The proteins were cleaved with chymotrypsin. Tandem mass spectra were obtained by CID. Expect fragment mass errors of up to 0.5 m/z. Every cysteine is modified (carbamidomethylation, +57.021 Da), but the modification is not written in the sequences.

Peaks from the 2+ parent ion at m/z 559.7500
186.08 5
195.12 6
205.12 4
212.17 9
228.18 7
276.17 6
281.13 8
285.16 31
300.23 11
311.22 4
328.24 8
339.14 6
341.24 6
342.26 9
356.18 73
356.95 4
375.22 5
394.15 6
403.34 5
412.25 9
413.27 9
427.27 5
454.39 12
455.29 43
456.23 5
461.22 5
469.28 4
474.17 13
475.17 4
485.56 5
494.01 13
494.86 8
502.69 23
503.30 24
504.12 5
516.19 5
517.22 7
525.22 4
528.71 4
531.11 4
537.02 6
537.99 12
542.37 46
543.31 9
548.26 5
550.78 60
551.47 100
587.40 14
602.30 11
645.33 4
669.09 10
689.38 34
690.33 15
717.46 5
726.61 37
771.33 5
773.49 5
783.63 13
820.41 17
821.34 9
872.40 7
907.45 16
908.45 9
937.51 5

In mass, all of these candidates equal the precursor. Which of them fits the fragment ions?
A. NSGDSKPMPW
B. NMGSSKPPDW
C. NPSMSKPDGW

NPSMSKPDGW (C). Count the b and y ions that match: 3 for A, 2 for B and 11 for C.

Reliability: 0.99
Ion assignments: 195.12 -> b2-NH3 | 205.12 -> y1 | 212.17 -> b2 | 281.13 -> b3-H2O | 412.25 -> b4-H2O | 454.39 -> y8²⁺ | 474.17 -> y4 | 475.17 -> y4 13C | 502.69 -> y9²⁺ | 517.22 -> b5 | 550.78 -> precursor-H2O²⁺ | 602.30 -> y5 | 645.33 -> b6 | 689.38 -> y6 | 690.33 -> y6 13C | 820.41 -> y7 | 821.34 -> y7 13C | 907.45 -> y8 | 908.45 -> y8 13C